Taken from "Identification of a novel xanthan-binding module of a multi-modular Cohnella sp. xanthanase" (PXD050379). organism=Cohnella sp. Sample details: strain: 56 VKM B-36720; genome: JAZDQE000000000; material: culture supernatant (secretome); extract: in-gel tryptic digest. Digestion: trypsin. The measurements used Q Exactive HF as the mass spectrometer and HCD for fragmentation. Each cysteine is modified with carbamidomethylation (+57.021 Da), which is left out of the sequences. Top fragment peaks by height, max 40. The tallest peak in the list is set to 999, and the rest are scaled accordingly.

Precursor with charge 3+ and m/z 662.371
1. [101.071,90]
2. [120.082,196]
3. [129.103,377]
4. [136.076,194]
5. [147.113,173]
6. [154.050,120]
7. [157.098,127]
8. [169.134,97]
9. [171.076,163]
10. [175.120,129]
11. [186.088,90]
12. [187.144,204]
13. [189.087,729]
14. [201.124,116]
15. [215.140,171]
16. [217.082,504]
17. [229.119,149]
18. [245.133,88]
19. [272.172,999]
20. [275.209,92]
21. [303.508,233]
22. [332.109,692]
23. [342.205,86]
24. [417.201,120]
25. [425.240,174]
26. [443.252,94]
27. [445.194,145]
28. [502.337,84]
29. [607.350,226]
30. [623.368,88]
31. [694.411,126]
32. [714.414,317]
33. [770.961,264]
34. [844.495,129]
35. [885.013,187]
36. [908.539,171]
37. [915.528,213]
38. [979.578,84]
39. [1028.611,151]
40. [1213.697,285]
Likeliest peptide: SEDLLTIGQLANEVNLKK (secure)
PTMs: none; Monoisotopic mass: 1984.0841 Da; Backbone bonds with an ion: 11 of 17; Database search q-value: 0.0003; Protein: Aminodeoxyfutalosine synthase (mqnE, A0ABT6TD64); Observed mass: 1984.091 Da; Order not shown by the fragments: S1-E2, T6-I7, G8-Q9, N12-V14, N15-L16
What each peak is: y1 (147.113), y2 (275.209), y4 (502.337), y7 (844.495), y8 (915.528), y9 (1028.611), y11 (1213.697), y11^2 (607.350), y13^2 (714.414), y14^2 (770.961), y16^2 (885.013), b2 (217.082), b3 (332.109), b4 (445.194), y1-H2O (129.103), a2 (189.087), a4 (417.201), internal GQ (186.088), internal LT-CO (187.144), internal DL-CO (201.124), internal LT (215.140), internal DL (229.119), internal DLL (342.205), internal DLLT (443.252), immonium Q (101.071)